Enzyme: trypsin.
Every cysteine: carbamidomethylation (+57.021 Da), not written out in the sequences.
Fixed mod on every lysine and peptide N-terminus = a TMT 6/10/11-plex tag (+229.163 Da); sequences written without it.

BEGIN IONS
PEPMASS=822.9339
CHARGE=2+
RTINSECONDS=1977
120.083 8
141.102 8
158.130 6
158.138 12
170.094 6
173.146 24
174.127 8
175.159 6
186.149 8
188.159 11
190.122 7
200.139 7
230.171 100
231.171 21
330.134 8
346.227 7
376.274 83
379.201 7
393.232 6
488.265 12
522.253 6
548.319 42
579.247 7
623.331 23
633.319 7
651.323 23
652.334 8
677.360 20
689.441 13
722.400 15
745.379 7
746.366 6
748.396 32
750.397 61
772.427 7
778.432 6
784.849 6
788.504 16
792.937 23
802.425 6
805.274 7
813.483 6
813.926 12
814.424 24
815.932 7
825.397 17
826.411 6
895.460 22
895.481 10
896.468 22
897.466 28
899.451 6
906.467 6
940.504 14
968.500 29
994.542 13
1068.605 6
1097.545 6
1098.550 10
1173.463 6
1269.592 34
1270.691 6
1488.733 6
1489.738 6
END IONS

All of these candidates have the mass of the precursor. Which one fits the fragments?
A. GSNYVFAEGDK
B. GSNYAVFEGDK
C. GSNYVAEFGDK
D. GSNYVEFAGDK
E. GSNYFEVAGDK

Answer A: GSNYVFAEGDK. Per candidate, the matched b and y ions number 13 for A, 9 for B, 9 for C, 9 for D and 7 for E.

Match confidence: 99%
Matched peaks: {"immonium F": 120.083, "cleaved tag": 230.171, "a2": 346.227, "y1": 376.274, "b3": 488.265, "y3": 548.319, "a4": 623.331, "b4-H2O": 633.319, "b4": 651.323, "y4": 677.360, "a5": 722.400, "y5": 748.396, "b5": 750.397, "prec-H2O++": 813.926, "prec-NH3++": 814.424, "y6": 895.481, "b6": 897.466, "a7": 940.504, "b7": 968.500, "y7": 994.542, "b8": 1097.545, "b10": 1269.592}